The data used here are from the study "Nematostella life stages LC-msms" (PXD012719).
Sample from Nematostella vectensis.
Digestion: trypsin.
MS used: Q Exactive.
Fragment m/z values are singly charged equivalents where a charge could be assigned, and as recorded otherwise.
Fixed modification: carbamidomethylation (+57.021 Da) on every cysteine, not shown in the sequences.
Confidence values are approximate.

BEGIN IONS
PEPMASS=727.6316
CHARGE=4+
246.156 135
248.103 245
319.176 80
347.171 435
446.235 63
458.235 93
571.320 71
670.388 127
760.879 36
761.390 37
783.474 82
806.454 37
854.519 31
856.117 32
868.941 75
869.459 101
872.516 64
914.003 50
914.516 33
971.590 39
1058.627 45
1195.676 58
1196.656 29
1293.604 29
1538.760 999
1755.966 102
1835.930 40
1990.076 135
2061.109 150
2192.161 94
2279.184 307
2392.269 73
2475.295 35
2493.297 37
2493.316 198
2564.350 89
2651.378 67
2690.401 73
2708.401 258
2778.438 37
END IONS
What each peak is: y8 (872.52), y9 +V (971.59), y10 +S (1058.63), y11 +H (1195.68), y16 (1755.97), y17 2+ +A (914.00), y18 +Y (1990.08), y19 +A (2061.11), y20 +M (2192.16), y21 +S (2279.18), y22 +L (2392.27), y23 +T (2493.32), y24 +A (2564.35), y25 +S (2651.38), y26 +G (2708.40), y8-H2O (854.52), y23-H2O (2475.30), y26-H2O (2690.40)
Top candidate: AGAGSATLSMAYAGKEFVHSVIEALNGKK, probability 99%
Mass error: +0.4 ppm
Intensity explained: 40%
Bond coverage: 15 of 28
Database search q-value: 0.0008
Observed mass: 2906.497 Da
Order not fixed by the main ion series: A1-A3, G14-V18, I22-K29